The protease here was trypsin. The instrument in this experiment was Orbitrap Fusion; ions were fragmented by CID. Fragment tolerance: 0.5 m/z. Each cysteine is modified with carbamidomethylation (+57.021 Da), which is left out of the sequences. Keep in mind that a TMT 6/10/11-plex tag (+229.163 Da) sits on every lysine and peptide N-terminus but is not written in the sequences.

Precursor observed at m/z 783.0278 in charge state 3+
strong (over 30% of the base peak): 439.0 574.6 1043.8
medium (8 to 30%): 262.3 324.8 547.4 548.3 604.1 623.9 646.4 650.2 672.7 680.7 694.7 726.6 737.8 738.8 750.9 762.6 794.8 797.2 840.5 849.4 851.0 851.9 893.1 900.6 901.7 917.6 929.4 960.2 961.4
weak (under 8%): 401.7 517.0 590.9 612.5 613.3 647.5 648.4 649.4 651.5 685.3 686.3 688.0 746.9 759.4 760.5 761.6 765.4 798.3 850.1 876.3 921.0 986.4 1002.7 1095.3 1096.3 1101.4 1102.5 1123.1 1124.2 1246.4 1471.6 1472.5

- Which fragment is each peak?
  b14++	1043.8
b5++	439.0
b9++	694.7
y2+	262.3
y6+	797.2
y5+	650.2
b11-H2O++	840.5
b12++	893.1
b3++	324.8
y7+	960.2
b11++	849.4
b5+	876.3
y11+	1471.6
y11+ isotope	1472.5
b9-H2O++	685.3
y6+ isotope	798.3

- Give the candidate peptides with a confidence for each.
  RFDIDSCTYYFSWDSR 0.99

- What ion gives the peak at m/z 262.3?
  It is y2+ at m/z 262.3: the last 2 residues (SR), charge 1+.

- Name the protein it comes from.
  Cation-independent mannose-6-phosphate receptor (IGF2R, P11717), residues 2107 to 2122.

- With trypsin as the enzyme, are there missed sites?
  Missed cleavage count: 1; located after R1.